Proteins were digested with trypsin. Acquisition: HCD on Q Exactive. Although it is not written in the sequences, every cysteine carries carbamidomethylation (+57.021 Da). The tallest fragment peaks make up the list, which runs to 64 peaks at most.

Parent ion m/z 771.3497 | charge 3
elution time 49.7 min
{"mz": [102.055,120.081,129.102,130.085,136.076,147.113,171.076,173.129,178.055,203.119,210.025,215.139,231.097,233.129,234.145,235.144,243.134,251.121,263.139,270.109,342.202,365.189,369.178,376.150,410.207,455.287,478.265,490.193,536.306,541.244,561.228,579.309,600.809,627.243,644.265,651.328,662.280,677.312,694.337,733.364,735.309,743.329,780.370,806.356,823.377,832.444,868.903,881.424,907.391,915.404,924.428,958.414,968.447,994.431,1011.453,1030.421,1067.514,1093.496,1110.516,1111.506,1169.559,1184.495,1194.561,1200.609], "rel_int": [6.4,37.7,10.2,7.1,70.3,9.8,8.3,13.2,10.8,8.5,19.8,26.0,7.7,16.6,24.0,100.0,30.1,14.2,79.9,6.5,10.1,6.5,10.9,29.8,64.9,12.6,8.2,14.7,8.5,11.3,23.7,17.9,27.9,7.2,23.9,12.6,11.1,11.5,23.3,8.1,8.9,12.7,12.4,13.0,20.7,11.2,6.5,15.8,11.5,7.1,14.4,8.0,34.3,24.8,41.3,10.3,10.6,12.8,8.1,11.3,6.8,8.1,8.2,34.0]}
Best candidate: YVFMPYDNATVSTEDTSR[Deamidated]SK [probable]
Modifications: citrullination on R18 | Calculated mass: 2311.0314 Da | Share of listed intensity explained: 62% | Cleavages seen: 13 of 19 | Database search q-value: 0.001 | Precursor neutral mass: 2311.027 Da | Residues whose order the peaks leave open: Y1-V2, P5-N8, A9-T10, S17-R18
Ion assignments: immonium E = 102.06, immonium F = 120.08, y1-H2O = 129.10, y1-NH3 = 130.09, immonium Y = 136.08, y1 = 147.11, internal-TE = 231.10, y2 = 234.15, a2 = 235.14, b2 = 263.14, internal-PYD = 376.15, b3 = 410.21, y4 = 478.27, internal-PYDN = 490.19, b4 = 541.24, internal-PYDNA = 561.23, y5 = 579.31, internal-PYDNAT = 662.28, y6-NH3 = 677.31, y6 = 694.34, y7-NH3 = 806.36, y7 = 823.38, y8-NH3 = 907.39, y8 = 924.43, y9-NH3 = 994.43, y9 = 1011.45, b8 = 1030.42, y10-NH3 = 1093.50, y10 = 1110.52, b10-H2O = 1184.50, y11-NH3 = 1194.56